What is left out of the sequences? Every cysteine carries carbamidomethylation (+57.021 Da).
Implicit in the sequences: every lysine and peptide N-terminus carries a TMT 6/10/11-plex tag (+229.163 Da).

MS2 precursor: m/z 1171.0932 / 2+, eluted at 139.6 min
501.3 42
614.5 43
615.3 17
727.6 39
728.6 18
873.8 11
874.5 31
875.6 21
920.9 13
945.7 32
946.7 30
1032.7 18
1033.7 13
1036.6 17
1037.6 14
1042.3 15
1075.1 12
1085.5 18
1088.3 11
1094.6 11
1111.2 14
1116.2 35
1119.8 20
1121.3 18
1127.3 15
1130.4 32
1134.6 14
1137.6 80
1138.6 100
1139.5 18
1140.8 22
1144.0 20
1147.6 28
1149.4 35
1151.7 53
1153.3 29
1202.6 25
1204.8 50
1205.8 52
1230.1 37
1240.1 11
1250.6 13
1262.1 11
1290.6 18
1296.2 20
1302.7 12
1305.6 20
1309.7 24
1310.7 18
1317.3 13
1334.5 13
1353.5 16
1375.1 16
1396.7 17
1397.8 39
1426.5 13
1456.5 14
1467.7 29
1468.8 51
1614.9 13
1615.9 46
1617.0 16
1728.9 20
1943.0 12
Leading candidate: GLTLLFASGDTGAGCWSVSGR (90%)
Molecular formula: C99[13C]4H162N27[15N]O32S | Monoisotopic mass: 2340.1735 Da | Precursor error: -0.7 ppm
Assigned peaks: y10 = 1036.6 | y11 +T = 1137.6 | y13 +GD = 1309.7 | y14 +S = 1396.7 | y15 +A = 1467.7 | b3 +GLT = 501.3 | b4 +L = 614.5 | b5 +L = 727.6 | b6 +F = 874.5 | b7 +A = 945.7 | b8 +S = 1032.7 | b10 +GD = 1204.8 | b5 isotope = 728.6 | b6 isotope = 875.6 | b8 isotope = 1033.7 | y10 isotope = 1037.6 | y13 isotope = 1310.7

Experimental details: The biological material was derived from Mus musculus. Sample details: strain: RAW 264.7; material: macrophage cells; extract: streptavidin enrichment of probe-crosslinked proteins. Peptides were generated by digestion with trypsin. Acquired with CID fragmentation. Expect fragment mass errors of up to 0.5 m/z.